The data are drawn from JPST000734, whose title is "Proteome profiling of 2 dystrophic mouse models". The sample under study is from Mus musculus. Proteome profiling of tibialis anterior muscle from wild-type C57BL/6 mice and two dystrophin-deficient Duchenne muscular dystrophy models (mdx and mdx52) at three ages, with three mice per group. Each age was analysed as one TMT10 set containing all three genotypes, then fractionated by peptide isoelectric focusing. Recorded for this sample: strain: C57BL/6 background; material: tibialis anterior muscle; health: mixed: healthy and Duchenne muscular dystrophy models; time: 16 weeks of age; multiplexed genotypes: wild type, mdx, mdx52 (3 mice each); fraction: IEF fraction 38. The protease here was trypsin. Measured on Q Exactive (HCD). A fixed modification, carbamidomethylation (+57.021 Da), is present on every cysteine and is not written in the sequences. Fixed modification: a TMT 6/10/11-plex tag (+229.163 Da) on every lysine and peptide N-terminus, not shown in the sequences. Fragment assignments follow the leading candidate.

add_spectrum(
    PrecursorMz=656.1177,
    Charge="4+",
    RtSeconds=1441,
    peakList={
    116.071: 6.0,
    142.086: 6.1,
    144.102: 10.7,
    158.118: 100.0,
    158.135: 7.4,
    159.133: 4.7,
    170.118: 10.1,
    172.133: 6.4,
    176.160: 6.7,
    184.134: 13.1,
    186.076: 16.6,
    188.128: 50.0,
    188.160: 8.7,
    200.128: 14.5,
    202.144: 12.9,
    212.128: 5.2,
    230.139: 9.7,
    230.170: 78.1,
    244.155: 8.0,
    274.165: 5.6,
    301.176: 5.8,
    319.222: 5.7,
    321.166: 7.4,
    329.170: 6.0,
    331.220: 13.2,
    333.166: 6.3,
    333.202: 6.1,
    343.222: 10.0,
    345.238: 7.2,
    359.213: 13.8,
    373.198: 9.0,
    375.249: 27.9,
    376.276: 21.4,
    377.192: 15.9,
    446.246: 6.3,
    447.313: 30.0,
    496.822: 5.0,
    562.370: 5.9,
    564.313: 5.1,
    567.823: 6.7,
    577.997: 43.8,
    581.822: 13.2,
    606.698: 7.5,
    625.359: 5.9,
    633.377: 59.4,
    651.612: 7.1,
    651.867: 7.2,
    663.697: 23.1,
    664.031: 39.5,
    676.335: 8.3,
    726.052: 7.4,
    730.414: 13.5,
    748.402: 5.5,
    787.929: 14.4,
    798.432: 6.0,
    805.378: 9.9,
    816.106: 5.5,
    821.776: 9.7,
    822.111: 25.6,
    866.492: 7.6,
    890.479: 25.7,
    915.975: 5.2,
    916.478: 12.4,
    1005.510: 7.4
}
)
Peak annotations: 376.28 [y1], 447.31 [y2], 633.38 [y4], 748.40 [y5], 890.48 [y7], 1005.51 [y8], 730.41 [y10 2+], 359.21 [b1], 446.25 [b2], 676.34 [b4], 805.38 [b5], 581.82 [b6 2+], 866.49 [b9 2+], 578.00 [b9 3+], 625.36 [b11 3+], 663.70 [b12 3+], 331.22 [a1], 651.61 [prec-H2O 4+], 651.87 [prec-NH3 4+], 230.17 [whole tag], 664.03 [b12 3+ iso1]
ID: ESTEEKPKDAADGEAK
Conf.: firm, 99%
Modified residues: only the fixed ones | Theoretical neutral mass: 2620.4367 Da | Error: +1.9 ppm | Cleavages seen: 11 of 15 | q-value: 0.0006 | Protein match: Brain acid soluble protein 1 (Basp1, Q91XV3) | Taxon: Mus musculus